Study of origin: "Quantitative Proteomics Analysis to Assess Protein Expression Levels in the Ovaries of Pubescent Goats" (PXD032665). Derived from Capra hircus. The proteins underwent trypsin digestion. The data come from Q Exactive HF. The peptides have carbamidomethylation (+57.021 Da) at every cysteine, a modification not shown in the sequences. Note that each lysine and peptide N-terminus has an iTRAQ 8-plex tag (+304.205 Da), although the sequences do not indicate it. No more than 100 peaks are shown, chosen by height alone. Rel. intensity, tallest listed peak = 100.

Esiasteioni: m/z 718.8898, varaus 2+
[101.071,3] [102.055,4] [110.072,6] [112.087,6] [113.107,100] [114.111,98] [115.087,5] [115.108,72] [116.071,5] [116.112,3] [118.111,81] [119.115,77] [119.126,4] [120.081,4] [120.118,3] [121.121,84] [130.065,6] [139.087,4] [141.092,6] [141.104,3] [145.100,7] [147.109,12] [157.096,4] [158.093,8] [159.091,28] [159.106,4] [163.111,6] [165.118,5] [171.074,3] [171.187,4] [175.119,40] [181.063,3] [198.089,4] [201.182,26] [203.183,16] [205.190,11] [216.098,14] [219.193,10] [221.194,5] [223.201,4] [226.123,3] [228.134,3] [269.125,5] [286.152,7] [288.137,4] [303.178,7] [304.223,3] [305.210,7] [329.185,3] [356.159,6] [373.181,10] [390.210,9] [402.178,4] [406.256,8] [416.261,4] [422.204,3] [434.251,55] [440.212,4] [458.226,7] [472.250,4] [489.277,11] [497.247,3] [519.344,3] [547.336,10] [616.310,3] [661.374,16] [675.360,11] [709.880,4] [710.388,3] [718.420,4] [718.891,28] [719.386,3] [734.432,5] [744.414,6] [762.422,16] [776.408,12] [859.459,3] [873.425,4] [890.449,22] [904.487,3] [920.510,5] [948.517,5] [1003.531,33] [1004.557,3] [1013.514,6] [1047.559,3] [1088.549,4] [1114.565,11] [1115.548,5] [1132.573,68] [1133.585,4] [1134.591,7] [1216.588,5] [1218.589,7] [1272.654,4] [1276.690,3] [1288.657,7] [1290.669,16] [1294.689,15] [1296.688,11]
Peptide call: EINTWVSQR, 99%
Modified residues: only the fixed ones | Calculated mass: 1435.7726 Da | Precursor error: -5.3 ppm | Explained intensity: 71% | Bond coverage: 8 of 8 | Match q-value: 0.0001 | Order taken from the database: none
Peak assignments: 113.107 reporter ion, 114.111 reporter ion, 121.121 reporter ion, 118.111 reporter ion, 119.115 reporter ion, 115.108 reporter ion, 434.251 b1, 175.119 y1, 1003.531 y8, 159.091 W immonium, 718.891 precursor²⁺, 890.449 y7, 762.422 b4, 661.374 b3, 216.098 int. NT, 776.408 y6, 489.277 y4, 675.360 y5, 373.181 y3-NH3, 547.336 b2, 390.210 y3, 158.093 y1-NH3, 406.256 a1, 1134.591 b7, 305.210 tag ion, 286.152 y2-NH3, 303.178 y2, 112.087 R-NH3 immonium, 744.414 b4-H2O, 948.517 b5, 920.510 a5, 734.432 a4, 873.425 y7-NH3, 709.880 precursor-H2O²⁺, 102.055 E immonium, 402.178 int. NTW, 198.089 int. NT-H2O, 472.250 y4-NH3, 120.118 reporter ion, 101.071 Q immonium, 228.134 int. IN, 519.344 a2, 1047.559 b6, 329.185 int. INT, 719.386 precursor²⁺ iso1, 116.112 reporter ion